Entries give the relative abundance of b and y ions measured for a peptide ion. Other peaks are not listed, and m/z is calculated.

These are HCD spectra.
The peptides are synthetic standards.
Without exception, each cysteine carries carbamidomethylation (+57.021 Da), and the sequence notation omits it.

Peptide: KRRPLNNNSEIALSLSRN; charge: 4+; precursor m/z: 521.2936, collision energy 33
133.061,110 y1; 245.143,10 y4²⁺; 289.162,60 y2; 376.194,240 y3; 440.267,40 b7²⁺
489.278,180 y4; 497.289,90 b8²⁺; 540.805,60 b9²⁺; 576.310,500 y5; 605.326,999 b10²⁺
661.868,270 b11²⁺; 689.394,160 y6; 697.387,310 b12²⁺; 753.929,20 b13²⁺; 760.431,70 y7

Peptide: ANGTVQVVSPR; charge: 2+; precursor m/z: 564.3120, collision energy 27
175.119,40 y1; 186.087,280 b2; 243.109,130 b3; 272.172,350 y2; 343.203,40 y6²⁺
344.156,130 b4; 359.204,749 y3; 392.737,50 y7²⁺; 443.225,60 b5; 458.272,599 y4
471.772,20 y9²⁺; 528.793,30 y10²⁺; 557.341,529 y5; 571.283,40 b6; 670.352,70 b7
685.399,999 y6; 769.420,60 b8; 784.468,509 y7; 856.452,20 b9; 885.515,140 y8
942.537,340 y9

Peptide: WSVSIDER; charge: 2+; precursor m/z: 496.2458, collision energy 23
175.119,39 y1; 274.119,509 b2; 304.162,333 y2; 310.156,39 y5²⁺; 359.690,59 y6²⁺
373.187,59 b3; 419.188,294 y3; 460.219,39 b4; 532.273,176 y4; 619.305,999 y5
688.330,59 b6; 718.373,999 y6; 805.405,666 y7

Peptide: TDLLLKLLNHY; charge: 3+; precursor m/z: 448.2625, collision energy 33
182.081,170 y1; 217.082,879 b2; 319.140,739 y2; 330.166,290 b3; 394.227,270 y6²⁺
433.183,529 y3; 443.250,100 b4; 450.769,260 y7²⁺; 507.311,310 y8²⁺; 546.267,500 y4
563.853,240 y9²⁺; 621.366,200 y10²⁺; 659.351,979 y5; 787.446,999 y6; 900.530,529 y7